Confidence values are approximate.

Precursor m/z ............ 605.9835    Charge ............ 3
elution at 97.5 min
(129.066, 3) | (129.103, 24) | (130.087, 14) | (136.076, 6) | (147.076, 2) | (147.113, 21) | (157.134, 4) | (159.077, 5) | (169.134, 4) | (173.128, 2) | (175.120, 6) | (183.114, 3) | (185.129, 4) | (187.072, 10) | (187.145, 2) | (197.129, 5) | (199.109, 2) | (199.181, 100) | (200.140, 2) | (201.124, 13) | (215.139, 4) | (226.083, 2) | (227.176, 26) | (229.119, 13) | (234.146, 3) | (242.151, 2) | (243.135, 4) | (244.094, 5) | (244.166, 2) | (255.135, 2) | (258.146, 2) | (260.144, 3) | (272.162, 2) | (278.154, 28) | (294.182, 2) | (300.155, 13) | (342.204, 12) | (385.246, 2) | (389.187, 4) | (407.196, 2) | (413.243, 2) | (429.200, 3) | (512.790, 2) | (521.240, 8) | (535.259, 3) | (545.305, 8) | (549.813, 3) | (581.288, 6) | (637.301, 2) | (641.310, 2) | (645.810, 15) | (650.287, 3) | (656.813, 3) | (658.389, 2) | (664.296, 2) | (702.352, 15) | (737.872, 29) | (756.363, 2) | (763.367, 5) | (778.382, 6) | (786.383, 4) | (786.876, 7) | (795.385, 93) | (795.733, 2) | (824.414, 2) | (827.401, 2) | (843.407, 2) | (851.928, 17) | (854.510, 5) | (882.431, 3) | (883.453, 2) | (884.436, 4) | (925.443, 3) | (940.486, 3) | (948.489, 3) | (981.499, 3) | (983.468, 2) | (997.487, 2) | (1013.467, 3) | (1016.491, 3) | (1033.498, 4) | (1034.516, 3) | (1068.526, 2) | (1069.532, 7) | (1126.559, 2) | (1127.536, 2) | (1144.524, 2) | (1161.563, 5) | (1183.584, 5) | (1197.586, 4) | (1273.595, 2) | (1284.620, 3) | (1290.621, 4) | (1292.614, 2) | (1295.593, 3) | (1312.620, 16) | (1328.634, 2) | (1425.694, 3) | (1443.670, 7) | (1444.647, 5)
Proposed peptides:
1) LLDALEQNRLENEMK, probability 99%
Explained intensity: 73%
Bonds covered: 12 of 14
Protein: Predicted gene 1140 (Gm14692, A2BH01)
Matched peaks: 129.103 = y1-H2O, 130.087 = y1-NH3, 147.113 = y1, 157.134 = AL-CO internal, 159.077 = DA-CO internal, 185.129 = AL internal, 187.072 = DA internal, 199.181 = a2, 201.124 = LD-CO internal, 215.139 = LE-CO internal, 226.083 = EN-H2O internal, 227.176 = b2, 229.119 = LD internal, 243.135 = LE internal, 244.094 = EN internal, 260.144 = y2-H2O, 278.154 = y2, 300.155 = LDA internal, 342.204 = b3, 385.246 = a4, 389.187 = y3-H2O, 407.196 = y3, 413.243 = b4, 429.200 = DALE internal, 521.240 = y4, 581.288 = y9(2+), 637.301 = y10-NH3(2+), 645.810 = y10(2+), 650.287 = y5, 702.352 = y11(2+), 737.872 = y12(2+), 763.367 = y6, 786.383 = y13-H2O(2+), 786.876 = y13-NH3(2+), 795.385 = y13(2+), 843.407 = y14-NH3(2+), 851.928 = y14(2+), 1016.491 = y8-NH3, 1161.563 = y9, 1273.595 = y10-NH3, 1290.621 = y10

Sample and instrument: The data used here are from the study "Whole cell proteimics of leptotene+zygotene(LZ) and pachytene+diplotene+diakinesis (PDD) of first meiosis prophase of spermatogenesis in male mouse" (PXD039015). The material is from Mus musculus. Proteins were digested with trypsin. For these measurements the instrument was Q Exactive Plus and fragmentation was done by HCD.